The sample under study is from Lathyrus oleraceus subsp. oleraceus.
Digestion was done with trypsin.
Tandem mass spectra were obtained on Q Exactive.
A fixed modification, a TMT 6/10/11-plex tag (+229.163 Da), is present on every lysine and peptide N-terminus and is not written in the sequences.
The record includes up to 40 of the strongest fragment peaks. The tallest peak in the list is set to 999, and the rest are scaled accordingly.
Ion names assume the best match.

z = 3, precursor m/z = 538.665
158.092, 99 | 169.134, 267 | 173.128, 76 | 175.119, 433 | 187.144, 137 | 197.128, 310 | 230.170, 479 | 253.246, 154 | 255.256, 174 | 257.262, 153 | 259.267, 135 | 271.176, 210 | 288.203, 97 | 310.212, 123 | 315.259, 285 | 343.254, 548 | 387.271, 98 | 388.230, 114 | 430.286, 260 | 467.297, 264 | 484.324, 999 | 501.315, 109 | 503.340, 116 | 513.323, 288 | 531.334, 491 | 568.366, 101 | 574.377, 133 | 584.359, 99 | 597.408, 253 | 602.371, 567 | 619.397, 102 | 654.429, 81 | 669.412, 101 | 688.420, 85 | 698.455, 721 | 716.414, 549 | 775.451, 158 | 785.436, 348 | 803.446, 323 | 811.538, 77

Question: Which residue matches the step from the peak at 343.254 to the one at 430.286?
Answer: The interval measures 87.032 and matches serine (S), residue mass 87.032.

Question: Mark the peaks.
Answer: y1 +R at 175.119, y2 +L at 288.203, y3 +V at 387.271, y4 +P at 484.324, y5 +L at 597.408, y6 +T at 698.455, y7 +L at 811.538, b1 +I at 343.254, b2 +S at 430.286, b3 +T at 531.334, b4 +A at 602.371, b5 +N at 716.414, b6 +S at 803.446, y1-NH3 at 158.092, y2-NH3 at 271.176, y4-NH3 at 467.297, b3-H2O at 513.323, b4-H2O at 584.359, b6-H2O at 785.436, a1 at 315.259, a3 at 503.340, a4 at 574.377, a5 at 688.420, a6 at 775.451, internal PV-CO at 169.134, internal PV at 197.128, internal LPV at 310.212, whole tag at 230.170

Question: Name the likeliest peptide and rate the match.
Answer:
* ISTANSLTLPVLR	almost certain

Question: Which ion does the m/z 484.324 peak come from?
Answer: m/z 484.324 is assigned as y4, that is, the last 4 residues (PVLR), charge 1+.

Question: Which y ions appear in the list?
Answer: y1, y2, y3, y4, y5, y6 and y7.